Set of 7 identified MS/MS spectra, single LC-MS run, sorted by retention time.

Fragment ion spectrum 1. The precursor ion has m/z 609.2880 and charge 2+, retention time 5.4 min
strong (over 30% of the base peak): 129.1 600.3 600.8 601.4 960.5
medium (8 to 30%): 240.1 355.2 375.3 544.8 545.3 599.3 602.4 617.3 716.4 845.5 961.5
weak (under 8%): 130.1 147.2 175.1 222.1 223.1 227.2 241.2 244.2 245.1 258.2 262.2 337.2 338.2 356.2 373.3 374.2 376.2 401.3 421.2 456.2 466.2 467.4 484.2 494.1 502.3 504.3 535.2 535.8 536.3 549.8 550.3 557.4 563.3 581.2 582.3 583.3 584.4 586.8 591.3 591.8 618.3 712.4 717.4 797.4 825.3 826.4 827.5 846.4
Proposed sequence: EKDEDPELSR
Confidence: very high
Backbone bonds with an ion: 9 of 9 | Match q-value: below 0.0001
Peaks accounted for: 175.1 -> y1, 262.2 -> y2, 375.3 -> y3, 504.3 -> y4, 601.4 -> y5, 716.4 -> y6, 845.5 -> y7, 960.5 -> y8, 544.8 -> y9^2+, 258.2 -> b2, 373.3 -> b3, 502.3 -> b4, 617.3 -> b5, 583.3 -> y5-18, 584.4 -> y5-17, 827.5 -> y7-18, 240.1 -> b2-18, 355.2 -> b3-18, 484.2 -> b4-18, 599.3 -> b5-18, 600.3 -> precursor-18^2+, 374.2 -> b3 13C, 376.2 -> y3 13C, 602.4 -> y5 13C, 618.3 -> b5 13C, 717.4 -> y6 13C, 846.4 -> y7 13C, 961.5 -> y8 13C

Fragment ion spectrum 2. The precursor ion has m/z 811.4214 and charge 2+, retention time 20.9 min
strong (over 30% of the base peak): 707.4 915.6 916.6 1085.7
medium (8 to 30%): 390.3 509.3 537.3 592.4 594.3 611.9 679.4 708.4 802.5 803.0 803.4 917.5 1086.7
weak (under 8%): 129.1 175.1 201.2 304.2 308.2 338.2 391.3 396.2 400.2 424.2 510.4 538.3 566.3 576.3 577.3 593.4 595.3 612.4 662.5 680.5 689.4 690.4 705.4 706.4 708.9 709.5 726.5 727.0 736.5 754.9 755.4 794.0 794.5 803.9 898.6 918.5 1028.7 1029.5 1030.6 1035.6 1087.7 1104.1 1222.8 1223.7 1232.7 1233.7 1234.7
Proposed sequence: IGNDHGIPIISDGGTR
Confidence: very high
Backbone bonds with an ion: 10 of 15 | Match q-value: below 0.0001
Peaks accounted for: 175.1 -> y1, 390.3 -> y4, 592.4 -> y6, 705.4 -> y7, 915.6 -> y9, 1028.7 -> y10, 1085.7 -> y11, 1222.8 -> y12, 611.9 -> y12^2+, 726.5 -> y14^2+, 754.9 -> y15^2+, 400.2 -> b4, 537.3 -> b5, 594.3 -> b6, 707.4 -> b7, 1030.6 -> b10, 1232.7 -> b12, 898.6 -> y9-17, 576.3 -> b6-18, 577.3 -> b6-17, 689.4 -> b7-18, 690.4 -> b7-17, 509.3 -> a5, 566.3 -> a6, 679.4 -> a7, 802.5 -> precursor-18^2+, 391.3 -> y4 13C, 538.3 -> b5 13C, 593.4 -> y6 13C, 595.3 -> b6 13C, 706.4 -> y7 13C, 708.4 -> b7 13C, 916.6 -> y9 13C, 1029.5 -> y10 13C, 1086.7 -> y11 13C

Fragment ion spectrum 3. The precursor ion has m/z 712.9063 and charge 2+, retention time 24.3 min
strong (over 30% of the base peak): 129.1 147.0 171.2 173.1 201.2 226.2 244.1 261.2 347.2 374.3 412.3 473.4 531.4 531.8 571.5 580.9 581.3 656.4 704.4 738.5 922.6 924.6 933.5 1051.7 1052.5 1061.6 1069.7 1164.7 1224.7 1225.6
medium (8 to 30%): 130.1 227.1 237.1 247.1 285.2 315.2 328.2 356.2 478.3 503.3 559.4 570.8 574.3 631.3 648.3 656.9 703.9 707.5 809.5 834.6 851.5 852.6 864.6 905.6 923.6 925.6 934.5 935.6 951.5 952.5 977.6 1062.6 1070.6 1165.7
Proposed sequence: IGNAFALHQVLNK
Confidence: very high
Backbone bonds with an ion: 11 of 12 | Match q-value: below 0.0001
Peaks accounted for: 147.0 -> y1, 261.2 -> y2, 374.3 -> y3, 473.4 -> y4, 738.5 -> y6, 851.5 -> y7, 922.6 -> y8, 1069.7 -> y9, 570.8 -> y10^2+, 656.4 -> y12^2+, 171.2 -> b2, 285.2 -> b3, 356.2 -> b4, 503.3 -> b5, 574.3 -> b6, 952.5 -> b9, 1051.7 -> b10, 1164.7 -> b11, 129.1 -> y1-18, 834.6 -> y7-17, 905.6 -> y8-17, 935.6 -> b9-17, 328.2 -> a4, 703.9 -> precursor-18^2+, 923.6 -> y8 13C, 1070.6 -> y9 13C, 1165.7 -> b11 13C

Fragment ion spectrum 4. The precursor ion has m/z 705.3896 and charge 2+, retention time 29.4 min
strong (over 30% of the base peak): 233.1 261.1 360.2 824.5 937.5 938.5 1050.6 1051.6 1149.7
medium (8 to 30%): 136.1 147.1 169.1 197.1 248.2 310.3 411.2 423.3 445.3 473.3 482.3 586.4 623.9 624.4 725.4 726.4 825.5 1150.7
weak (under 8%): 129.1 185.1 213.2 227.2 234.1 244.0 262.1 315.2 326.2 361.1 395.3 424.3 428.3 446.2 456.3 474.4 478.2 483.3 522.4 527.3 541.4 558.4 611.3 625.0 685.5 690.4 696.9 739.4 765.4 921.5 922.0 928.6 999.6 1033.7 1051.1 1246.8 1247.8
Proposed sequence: YPVILVNEAYTK
Confidence: very high
Backbone bonds with an ion: 11 of 11 | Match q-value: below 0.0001
Peaks accounted for: 147.1 -> y1, 248.2 -> y2, 411.2 -> y3, 482.3 -> y4, 611.3 -> y5, 725.4 -> y6, 824.5 -> y7, 937.5 -> y8, 1050.6 -> y9, 1149.7 -> y10, 623.9 -> y11^2+, 261.1 -> b2, 360.2 -> b3, 473.3 -> b4, 586.4 -> b5, 685.5 -> b6, 928.6 -> b8, 999.6 -> b9, 129.1 -> y1-18, 1033.7 -> y9-17, 456.3 -> b4-17, 233.1 -> a2, 445.3 -> a4, 558.4 -> a5, 361.1 -> b3 13C, 474.4 -> b4 13C, 483.3 -> y4 13C, 726.4 -> y6 13C, 825.5 -> y7 13C, 938.5 -> y8 13C, 1150.7 -> y10 13C

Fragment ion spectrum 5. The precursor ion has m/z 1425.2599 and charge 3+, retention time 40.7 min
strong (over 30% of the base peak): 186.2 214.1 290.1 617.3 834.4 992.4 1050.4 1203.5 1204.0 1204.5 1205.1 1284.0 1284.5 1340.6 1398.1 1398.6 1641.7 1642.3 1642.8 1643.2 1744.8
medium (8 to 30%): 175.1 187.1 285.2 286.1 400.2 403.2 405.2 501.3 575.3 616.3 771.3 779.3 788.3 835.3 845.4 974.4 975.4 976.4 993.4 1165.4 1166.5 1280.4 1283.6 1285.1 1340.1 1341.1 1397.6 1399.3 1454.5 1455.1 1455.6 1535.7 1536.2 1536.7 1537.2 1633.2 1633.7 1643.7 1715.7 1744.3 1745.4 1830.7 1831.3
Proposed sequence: NVADTDGDGFPDYLDLC(cam)PNRPETFNGIDDTDGC(cam)PDDDR
Confidence: very high
Backbone bonds with an ion: 22 of 37 | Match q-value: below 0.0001
Peaks accounted for: 175.1 -> y1, 290.1 -> y2, 405.2 -> y3, 617.3 -> y5, 834.4 -> y7, 1050.4 -> y9, 1165.4 -> y10, 1280.4 -> y11, 1203.5 -> y21^2+, 1283.6 -> y22^2+, 1340.1 -> y23^2+, 1397.6 -> y24^2+, 1454.5 -> y25^2+, 1535.7 -> y26^2+, 1641.7 -> y28^2+, 214.1 -> b2, 285.2 -> b3, 400.2 -> b4, 501.3 -> b5, 616.3 -> b6, 788.3 -> b8, 845.4 -> b9, 992.4 -> b10, 771.3 -> b8-17, 974.4 -> b10-18, 186.2 -> a2, 835.3 -> y7 13C, 993.4 -> b10 13C, 1166.5 -> y10 13C

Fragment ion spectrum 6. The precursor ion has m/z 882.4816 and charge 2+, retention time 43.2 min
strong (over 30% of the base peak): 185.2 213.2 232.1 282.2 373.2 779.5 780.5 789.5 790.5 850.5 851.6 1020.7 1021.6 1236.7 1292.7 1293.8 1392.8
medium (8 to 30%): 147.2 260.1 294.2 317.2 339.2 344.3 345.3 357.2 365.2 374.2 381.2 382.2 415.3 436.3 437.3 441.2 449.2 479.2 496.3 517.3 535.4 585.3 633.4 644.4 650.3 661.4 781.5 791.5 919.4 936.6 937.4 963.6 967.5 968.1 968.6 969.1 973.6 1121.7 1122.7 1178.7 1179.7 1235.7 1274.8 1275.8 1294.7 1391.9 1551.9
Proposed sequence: VIC(cam)VGGGTGIAPFVAFAK
Confidence: very high
Backbone bonds with an ion: 14 of 17 | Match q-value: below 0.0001
Peaks accounted for: 147.2 -> y1, 365.2 -> y3, 436.3 -> y4, 535.4 -> y5, 779.5 -> y7, 850.5 -> y8, 963.6 -> y9, 1020.7 -> y10, 1121.7 -> y11, 1178.7 -> y12, 1235.7 -> y13, 1292.7 -> y14, 1391.9 -> y15, 1551.9 -> y16, 213.2 -> b2, 373.2 -> b3, 517.3 -> y5-18, 1274.8 -> y14-18, 1275.8 -> y14-17, 967.5 -> b11-18, 185.2 -> a2, 345.3 -> a3, 374.2 -> b3 13C, 780.5 -> y7 13C, 1179.7 -> y12 13C

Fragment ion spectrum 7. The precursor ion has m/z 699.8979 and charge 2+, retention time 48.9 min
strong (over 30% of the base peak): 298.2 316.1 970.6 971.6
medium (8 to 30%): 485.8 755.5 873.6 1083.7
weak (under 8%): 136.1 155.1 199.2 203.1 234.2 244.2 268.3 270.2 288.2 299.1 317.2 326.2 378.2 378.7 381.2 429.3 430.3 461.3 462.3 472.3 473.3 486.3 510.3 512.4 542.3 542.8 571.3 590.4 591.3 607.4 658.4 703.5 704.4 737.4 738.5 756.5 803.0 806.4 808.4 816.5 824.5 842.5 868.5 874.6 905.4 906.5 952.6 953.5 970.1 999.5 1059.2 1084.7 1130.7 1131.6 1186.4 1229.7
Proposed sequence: DSILPGLLENLSK
Confidence: very high
Backbone bonds with an ion: 9 of 12 | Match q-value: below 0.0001
Peaks accounted for: 234.2 -> y2, 461.3 -> y4, 590.4 -> y5, 703.5 -> y6, 816.5 -> y7, 873.6 -> y8, 970.6 -> y9, 485.8 -> y9^2+, 1083.7 -> y10, 542.3 -> y10^2+, 203.1 -> b2, 316.1 -> b3, 429.3 -> b4, 952.6 -> y9-18, 953.5 -> y9-17, 298.2 -> b3-18, 288.2 -> a3, 430.3 -> b4 13C, 591.3 -> y5 13C, 704.4 -> y6 13C, 874.6 -> y8 13C, 971.6 -> y9 13C, 1084.7 -> y10 13C

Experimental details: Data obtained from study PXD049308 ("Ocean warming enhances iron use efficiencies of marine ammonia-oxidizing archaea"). This sample is of Nitrosopumilus maritimus SCM1 origin. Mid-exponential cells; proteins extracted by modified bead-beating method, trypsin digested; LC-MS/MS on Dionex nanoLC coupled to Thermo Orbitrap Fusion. Recorded for this sample: strain: SCM1; material: whole cells; medium: trace metal clean medium with 1 mM ammonia. Enzymatic digestion was performed using trypsin. Acquisition was done on Orbitrap Fusion. Fragment tolerance: 0.5 m/z.